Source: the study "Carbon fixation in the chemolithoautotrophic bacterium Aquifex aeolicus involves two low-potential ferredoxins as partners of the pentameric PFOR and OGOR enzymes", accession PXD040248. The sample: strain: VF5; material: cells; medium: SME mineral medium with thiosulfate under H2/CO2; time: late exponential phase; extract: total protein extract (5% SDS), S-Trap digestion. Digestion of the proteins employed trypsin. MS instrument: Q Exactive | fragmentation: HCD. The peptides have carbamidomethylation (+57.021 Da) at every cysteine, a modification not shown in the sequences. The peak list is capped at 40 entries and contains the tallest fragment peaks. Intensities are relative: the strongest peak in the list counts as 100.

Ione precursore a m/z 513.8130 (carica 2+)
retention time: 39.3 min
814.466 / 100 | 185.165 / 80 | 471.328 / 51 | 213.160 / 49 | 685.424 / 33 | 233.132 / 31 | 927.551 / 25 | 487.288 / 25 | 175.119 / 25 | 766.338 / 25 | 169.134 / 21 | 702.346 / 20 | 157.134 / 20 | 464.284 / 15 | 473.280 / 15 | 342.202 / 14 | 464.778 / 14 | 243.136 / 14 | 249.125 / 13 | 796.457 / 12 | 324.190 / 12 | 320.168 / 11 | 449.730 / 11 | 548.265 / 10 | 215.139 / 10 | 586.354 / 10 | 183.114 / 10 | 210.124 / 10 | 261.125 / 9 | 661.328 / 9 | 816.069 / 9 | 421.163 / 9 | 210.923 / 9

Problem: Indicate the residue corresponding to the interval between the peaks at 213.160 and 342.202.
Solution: The residue matching the gap of 129.042 is glutamate (E), residue mass 129.043.

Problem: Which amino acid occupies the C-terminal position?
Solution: That is lysine (K).

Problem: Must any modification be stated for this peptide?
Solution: None.

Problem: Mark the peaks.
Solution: 185.165 = a(2); 213.160 = b(2); 215.139 = int. LE-CO; 243.136 = int. LE; 324.190 = b(3)-H2O; 342.202 = b(3); 464.284 = y(8)(2+); 471.328 = y(4); 586.354 = y(5); 685.424 = y(6); 796.457 = y(7)-H2O; 814.466 = y(7); 927.551 = y(8)

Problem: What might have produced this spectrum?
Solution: VLEVDPVKK
Est. probability: 0.99
Also possible: none found

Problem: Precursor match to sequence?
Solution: Calculated m/z 513.8133 implies an error of -0.6 ppm.

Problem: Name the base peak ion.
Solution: mz=814.466; ion=y(7); description=the last 7 residues (EVDPVKK), charge 1+

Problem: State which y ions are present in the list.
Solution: y4, y5, y6, y7 and y8.